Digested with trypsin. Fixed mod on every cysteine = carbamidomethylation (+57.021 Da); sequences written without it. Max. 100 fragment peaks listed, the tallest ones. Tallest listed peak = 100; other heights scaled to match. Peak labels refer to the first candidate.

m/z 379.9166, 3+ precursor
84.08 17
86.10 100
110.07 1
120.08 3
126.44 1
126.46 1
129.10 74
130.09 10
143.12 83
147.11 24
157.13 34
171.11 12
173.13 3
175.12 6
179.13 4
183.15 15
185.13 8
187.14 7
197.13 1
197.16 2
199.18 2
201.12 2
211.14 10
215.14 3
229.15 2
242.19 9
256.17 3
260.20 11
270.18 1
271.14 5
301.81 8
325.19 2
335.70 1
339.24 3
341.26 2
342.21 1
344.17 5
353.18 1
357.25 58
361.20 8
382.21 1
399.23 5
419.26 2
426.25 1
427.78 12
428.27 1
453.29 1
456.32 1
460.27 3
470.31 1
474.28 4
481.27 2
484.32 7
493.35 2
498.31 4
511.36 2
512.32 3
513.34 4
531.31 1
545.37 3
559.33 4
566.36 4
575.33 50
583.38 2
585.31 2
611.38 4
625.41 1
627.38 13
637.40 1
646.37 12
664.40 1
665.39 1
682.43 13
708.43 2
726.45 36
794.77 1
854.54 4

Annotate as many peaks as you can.
  86.10 imm. L/I
  143.12 a2
  129.10 y1-H2O
  357.25 y3
  726.45 y7
  147.11 y1
  84.08 imm. K-NH3
  183.15 PL-CO internal
  682.43 b7
  627.38 y6
  171.11 b2
  427.78 y8++
  260.20 y2
  211.14 PL internal
  130.09 y1-NH3
  242.19 y2-H2O
  484.32 y9++
  271.14 VNG internal
  399.23 KVNG internal
  179.13 y3++
  513.34 y5
  854.54 y8
  339.24 y3-H2O
  341.26 IKV internal
  493.35 b5-H2O
  419.26 y8-NH3++
  511.36 b5
  342.21 KVN internal
  664.40 b7-H2O
  625.41 b6
  197.13 VP internal
  665.39 b7-NH3
  456.32 y4

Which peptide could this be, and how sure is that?
1. GLIKVNGVPLK (prob. 0.99)

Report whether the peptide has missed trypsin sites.
1 found, after K4.